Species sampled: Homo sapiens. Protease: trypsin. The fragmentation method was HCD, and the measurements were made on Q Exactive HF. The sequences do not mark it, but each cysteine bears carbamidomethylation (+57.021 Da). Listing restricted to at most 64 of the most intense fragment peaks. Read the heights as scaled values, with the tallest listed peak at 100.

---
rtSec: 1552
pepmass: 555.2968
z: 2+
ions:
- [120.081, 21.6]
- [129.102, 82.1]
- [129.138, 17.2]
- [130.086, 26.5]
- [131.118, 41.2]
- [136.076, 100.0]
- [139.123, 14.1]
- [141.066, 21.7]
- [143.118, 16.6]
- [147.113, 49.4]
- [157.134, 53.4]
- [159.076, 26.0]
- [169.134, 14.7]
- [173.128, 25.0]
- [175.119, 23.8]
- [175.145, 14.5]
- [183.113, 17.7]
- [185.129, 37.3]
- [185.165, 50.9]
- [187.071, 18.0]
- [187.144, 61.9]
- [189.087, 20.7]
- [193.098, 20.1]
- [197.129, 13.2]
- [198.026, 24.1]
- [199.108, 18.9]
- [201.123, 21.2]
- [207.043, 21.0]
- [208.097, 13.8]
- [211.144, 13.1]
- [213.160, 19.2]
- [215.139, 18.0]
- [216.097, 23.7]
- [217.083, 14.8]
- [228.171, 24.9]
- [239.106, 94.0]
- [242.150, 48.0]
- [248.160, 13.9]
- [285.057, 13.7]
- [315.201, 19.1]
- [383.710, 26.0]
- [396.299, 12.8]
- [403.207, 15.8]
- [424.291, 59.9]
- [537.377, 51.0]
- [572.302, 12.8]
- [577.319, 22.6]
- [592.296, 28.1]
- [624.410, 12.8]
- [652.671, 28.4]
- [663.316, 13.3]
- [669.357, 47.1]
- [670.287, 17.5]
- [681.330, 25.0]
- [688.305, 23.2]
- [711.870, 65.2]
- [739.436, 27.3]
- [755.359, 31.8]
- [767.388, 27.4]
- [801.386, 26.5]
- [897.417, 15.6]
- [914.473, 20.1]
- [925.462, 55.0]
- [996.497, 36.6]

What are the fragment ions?
147.11,y1
248.16,y2
592.30,y5
755.36,y6
925.46,y8
996.50,y9
185.13,b2
242.15,b3
129.10,y1-H2O
130.09,y1-NH3
157.13,a2
136.08,imm. Y

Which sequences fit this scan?
* IAGIYNETTK (confidence 0.99)